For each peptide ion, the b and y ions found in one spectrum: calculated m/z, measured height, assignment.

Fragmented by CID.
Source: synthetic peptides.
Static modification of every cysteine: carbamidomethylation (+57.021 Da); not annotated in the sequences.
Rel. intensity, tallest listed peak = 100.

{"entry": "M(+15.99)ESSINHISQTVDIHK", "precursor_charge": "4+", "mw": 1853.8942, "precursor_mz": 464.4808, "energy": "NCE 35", "masses": [147.113,171.432,199.132,204.455,238.138,256.645,277.085,280.824,284.172,306.179,347.529,356.703,364.117,393.216,397.256,408.171,431.230,451.149,468.925,497.935,508.229,512.283,526.946,564.233,570.270,572.259,589.320,611.351,622.782,646.341,672.317,678.276,712.399,729.830,746.399,786.372,815.335,840.457,854.437,927.489,928.419,1015.451,1040.573,1143.510], "heights": [2,1,9,1,1,4,7,1,4,6,2,5,7,13,15,14,27,26,3,14,9,100,82,23,19,16,14,22,44,11,2,13,14,4,3,1,2,1,1,1,1,1,1,1], "label": ["y1","y4+++","y3++","y5+++","y6+++","y4++","b2","y7+++","y2","y5++","y9+++","y6++","b3","y10+++","y3","b7++","y11+++","b4","y12+++","y13+++","b9++","y4","y14+++","b5","b15+++","b10++","y10++","y5","b11++","y11++","b12++","b6","y6","b13++","y13++","b14++","b7","y7","y15++","y8","b8","b9","y9","b10"]}

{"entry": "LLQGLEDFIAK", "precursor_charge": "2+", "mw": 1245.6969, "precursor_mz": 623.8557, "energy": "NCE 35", "masses": [218.150,227.175,331.234,355.234,361.690,412.255,418.232,478.302,510.772,525.340,567.314,593.329,654.382,722.372,769.409,835.456,892.477,916.477,1020.536,1029.562,1100.599,1133.620], "heights": [5,8,3,11,1,4,1,7,100,11,10,13,4,32,4,11,68,3,34,8,5,1], "label": ["y2","b2","y3","b3","y6++","b4","y7++","y4","y9++","b5","y10++","y5","b6","y6","b7","y7","y8","b8","y9","b9","b10","y10"]}

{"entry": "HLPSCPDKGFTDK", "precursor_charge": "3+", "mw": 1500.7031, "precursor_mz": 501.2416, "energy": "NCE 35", "masses": [147.113,218.121,251.150,262.140,284.142,298.136,348.190,348.203,363.187,404.176,405.703,435.235,454.230,468.224,496.735,510.256,534.245,567.277,570.269,577.761,595.266,620.793,626.287,678.306,682.829,692.318,695.372,807.345,810.399,907.452,935.440,992.462,1067.483,1139.530,1154.515], "heights": [1,1,21,1,1,1,2,2,1,1,1,1,3,1,1,1,2,3,1,1,3,1,100,8,12,1,1,2,1,3,1,1,1,1,1], "label": ["y1","b4++","b2","y2","y5++","b5++","y6++","b3","y3","b7++","y7++","b4","y8++","b8++","b9++","y4","y9++","y5","b10++","y10++","b5","b11++","y11++","b12++","y12++","b6","y6","b7","y7","y8","b8","b9","y9","b10","y10"]}